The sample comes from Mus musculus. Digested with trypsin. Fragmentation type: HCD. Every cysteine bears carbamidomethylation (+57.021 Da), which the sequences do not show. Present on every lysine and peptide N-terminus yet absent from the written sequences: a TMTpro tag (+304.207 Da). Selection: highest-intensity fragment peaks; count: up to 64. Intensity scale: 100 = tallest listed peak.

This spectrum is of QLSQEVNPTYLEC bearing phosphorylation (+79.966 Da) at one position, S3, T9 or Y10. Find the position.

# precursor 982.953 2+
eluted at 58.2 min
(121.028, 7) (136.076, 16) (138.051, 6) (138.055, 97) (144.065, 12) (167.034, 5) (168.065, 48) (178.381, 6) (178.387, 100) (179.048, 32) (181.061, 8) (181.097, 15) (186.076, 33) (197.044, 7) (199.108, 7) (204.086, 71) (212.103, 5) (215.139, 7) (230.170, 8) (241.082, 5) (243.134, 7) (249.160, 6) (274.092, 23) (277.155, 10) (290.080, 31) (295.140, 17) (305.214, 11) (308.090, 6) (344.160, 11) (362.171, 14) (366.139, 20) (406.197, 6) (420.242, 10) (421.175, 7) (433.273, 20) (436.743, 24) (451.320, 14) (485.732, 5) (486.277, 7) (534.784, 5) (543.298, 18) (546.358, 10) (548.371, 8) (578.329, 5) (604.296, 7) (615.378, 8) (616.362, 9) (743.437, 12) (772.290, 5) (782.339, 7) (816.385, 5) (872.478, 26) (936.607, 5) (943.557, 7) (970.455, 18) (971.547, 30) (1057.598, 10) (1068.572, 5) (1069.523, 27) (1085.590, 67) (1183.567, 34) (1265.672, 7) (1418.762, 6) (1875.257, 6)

For b5 at 970.455, b6 at 1069.523 and b7 at 1183.567, S3 gives a match and placement on T9 gives none. Agreement with b5 at 970.455, b6 at 1069.523 and b7 at 1183.567 is found for S3 but not for Y10. site: S3 | peptide: QLS[Phospho]QEVNPTYLEC.

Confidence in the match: 0.99
What each peak is: Imm-Y 136.076, y1 179.048, y2-H2O 290.080, intact tag 305.214, y2 308.090, internal PTY-H2O 344.160, internal PTY 362.171, internal YLE 406.197, y3 421.175, b1 433.273, b2 546.358, internal PTYLE 604.296, b3-H3PO4 615.378, b4-H3PO4 743.437, y6 782.339, b5-H3PO4 872.478, b5 970.455, b6-H3PO4 971.547, b6 1069.523, b7-H3PO4 1085.590, b7 1183.567